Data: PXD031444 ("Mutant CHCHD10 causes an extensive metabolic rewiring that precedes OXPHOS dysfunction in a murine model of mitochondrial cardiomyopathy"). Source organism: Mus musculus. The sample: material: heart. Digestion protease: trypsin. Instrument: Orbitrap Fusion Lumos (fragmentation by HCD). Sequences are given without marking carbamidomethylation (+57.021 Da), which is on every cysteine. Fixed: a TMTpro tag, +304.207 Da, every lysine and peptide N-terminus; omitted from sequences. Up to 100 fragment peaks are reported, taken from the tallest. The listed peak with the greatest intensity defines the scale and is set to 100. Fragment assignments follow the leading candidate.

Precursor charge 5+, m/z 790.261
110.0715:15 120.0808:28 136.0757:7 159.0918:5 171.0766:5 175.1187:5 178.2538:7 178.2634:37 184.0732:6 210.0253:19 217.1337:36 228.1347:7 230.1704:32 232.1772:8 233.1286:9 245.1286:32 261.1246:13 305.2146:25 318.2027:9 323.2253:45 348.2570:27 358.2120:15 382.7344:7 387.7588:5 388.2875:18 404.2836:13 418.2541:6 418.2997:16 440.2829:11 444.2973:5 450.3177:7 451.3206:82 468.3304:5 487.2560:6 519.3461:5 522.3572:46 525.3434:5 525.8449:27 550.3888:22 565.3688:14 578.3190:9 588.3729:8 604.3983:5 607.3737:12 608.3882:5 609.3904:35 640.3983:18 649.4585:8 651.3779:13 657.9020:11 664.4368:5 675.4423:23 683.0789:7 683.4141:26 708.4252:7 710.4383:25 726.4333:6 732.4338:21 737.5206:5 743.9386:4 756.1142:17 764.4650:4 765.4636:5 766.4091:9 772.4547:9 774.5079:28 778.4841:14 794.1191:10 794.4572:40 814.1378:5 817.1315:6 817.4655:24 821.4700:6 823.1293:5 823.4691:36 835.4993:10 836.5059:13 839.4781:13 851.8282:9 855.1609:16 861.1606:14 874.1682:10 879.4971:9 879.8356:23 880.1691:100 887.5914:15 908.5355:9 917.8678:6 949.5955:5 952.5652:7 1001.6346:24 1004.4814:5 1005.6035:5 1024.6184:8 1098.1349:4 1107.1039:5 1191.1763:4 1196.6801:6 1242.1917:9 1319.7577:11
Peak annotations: 120.0808 Imm-F; 136.0757 Imm-Y; 217.1337 int PF-CO; 245.1286 int PF; 305.2146 tag ion; 358.2120 int IPF; 451.3206 y1; 468.3304 b3 2+; 487.2560 int PFLE; 522.3572 y2; 525.8449 b4 2+; 607.3737 b5 2+; 609.3904 y3; 640.3983 b9 3+; 657.9020 b6 2+; 683.4141 b10 3+; 708.4252 b7 2+; 710.4383 y4; 732.4338 b11 3+; 737.5206 b1; 743.9386 b8 2+; 756.1142 b12 3+; 794.4572 b13 3+; 821.4700 y5-H2O; 823.4691 b14 3+; 839.4781 y5; 861.1606 b15 3+; 880.1691 b16 3+; 917.8678 b17 3+; 952.5652 y6; 1024.6184 b10 2+; 1098.1349 b11 2+; 1191.1763 b13 2+; 1196.6801 y8; 1319.7577 b16 2+
Likeliest peptide: KVVDYTTAKEFADSLGIPFLETSAK
Match confidence: high, 99%
Intensity explained: 50%
Precursor neutral mass: 3946.269 Da
Residues whose order the peaks leave open: P18-F19